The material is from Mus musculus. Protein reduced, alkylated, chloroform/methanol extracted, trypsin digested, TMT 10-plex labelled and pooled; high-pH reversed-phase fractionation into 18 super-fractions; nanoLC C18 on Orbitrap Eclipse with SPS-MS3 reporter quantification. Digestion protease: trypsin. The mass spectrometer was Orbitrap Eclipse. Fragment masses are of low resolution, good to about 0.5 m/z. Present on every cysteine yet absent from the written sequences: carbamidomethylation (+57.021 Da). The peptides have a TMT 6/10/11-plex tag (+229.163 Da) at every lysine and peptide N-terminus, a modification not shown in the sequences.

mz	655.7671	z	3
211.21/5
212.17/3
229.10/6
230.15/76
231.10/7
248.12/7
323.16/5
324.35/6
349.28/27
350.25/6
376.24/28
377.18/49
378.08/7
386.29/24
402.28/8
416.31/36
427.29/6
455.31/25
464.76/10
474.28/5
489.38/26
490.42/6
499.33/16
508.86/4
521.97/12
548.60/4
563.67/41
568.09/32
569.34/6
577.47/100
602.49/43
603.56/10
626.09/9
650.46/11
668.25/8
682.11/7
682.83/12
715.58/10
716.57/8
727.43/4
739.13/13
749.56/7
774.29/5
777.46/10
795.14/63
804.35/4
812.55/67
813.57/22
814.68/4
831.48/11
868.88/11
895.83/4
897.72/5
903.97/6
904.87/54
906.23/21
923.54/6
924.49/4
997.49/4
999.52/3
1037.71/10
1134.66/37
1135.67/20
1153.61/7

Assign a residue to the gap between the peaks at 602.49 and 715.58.
The two peaks differ by 113.09; this matches leucine or isoleucine (L/I), residue mass 113.08.

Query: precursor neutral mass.
Subtract 1.00728 from the m/z and multiply the result by 3: 1964.279 Da.

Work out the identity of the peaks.
b_6++ 577.47; y_5 812.55; y_10++ 795.14; b_1 377.18; y_3 602.49; y_8 1134.66; b_3++ 416.31; y_8++ 568.09; y_1 376.24; a_1 349.28; y_2 489.38; y_5 iso1 813.57; y_8 iso1 1135.67; b_9++ 739.13; b_8++ 682.83; b_3 831.48; y_7 1037.71; b_4++ 464.76; y_3 iso1 603.56; y_4 715.58; b_7++ 626.09; b_6 1153.61; b_1 iso1 378.08; y_6-NH3 923.54; y_2 iso1 490.42; b_2 474.28; y_6-NH3 iso1 924.49

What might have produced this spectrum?
FPKPPQPIILK
Match probability: 0.99

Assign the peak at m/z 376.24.
m/z 376.24 is due to y_1, that is, the last residue (K), charge 1+.